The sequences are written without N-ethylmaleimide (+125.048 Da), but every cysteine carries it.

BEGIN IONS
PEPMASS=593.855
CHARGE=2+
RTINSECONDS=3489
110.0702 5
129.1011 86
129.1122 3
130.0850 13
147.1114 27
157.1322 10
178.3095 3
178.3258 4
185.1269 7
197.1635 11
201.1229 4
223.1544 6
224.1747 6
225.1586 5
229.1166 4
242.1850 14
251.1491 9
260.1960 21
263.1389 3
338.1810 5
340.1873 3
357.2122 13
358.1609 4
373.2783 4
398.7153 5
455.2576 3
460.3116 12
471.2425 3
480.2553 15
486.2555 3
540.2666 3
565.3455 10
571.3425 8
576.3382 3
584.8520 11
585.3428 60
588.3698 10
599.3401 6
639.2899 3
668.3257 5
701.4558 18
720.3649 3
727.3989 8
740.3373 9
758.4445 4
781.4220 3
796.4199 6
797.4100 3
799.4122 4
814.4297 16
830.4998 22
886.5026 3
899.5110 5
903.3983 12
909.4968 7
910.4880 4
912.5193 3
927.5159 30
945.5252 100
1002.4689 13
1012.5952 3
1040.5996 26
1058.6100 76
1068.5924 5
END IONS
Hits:
- KLDEIQSLLK	99%
Calculated monoisotopic mass: 1185.6969 Da
Intensity explained: 79%
Backbone bonds with an ion: 9 of 9
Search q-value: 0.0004
Fragment assignments:
| m/z | ion |
|---|---|
| 129.1011 | y1-H2O |
| 130.0850 | y1-NH3 |
| 147.1114 | y1 |
| 201.1229 | internal-SL |
| 224.1747 | b2-H2O |
| 225.1586 | b2-NH3 |
| 229.1166 | internal-LD |
| 242.1850 | b2 |
| 260.1960 | y2 |
| 340.1873 | b3-NH3 |
| 357.2122 | b3 |
| 358.1609 | internal-LDE |
| 373.2783 | y3 |
| 398.7153 | b7-H2O²⁺ |
| 455.2576 | b8-H2O²⁺ |
| 460.3116 | y4 |
| 471.2425 | internal-LDEI |
| 486.2555 | b4 |
| 571.3425 | y5-NH3 |
| 584.8520 | precursor-H2O²⁺ |
| 585.3428 | precursor-NH3²⁺ |
| 588.3698 | y5 |
| 599.3401 | b5 |
| 701.4558 | y6 |
| 727.3989 | b6 |
| 796.4199 | b7-H2O |
| 797.4100 | b7-NH3 |
| 814.4297 | b7 |
| 830.4998 | y7 |
| 909.4968 | b8-H2O |
| 910.4880 | b8-NH3 |
| 927.5159 | b8 |
| 945.5252 | y8 |
| 1040.5996 | b9 |
| 1058.6100 | y9 |
Likely co-fragmented peptide: AIVYTWDYR, charge 2, m/z 593.80; its peaks: b2 185.1269, y2 338.1810, y4 639.2899, y5 740.3373, y6 903.3983, y7 1002.4689

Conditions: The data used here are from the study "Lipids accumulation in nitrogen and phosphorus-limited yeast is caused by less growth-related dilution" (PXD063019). Organisms in this study: Yarrowia lipolytica and Rhodotorula toruloides. Experimental condition: strain: IFO0880; material: cells; method: label-free data-dependent acquisition, Orbitrap Fusion Lumos. Digestion enzyme: trypsin. Fragmentation | HCD.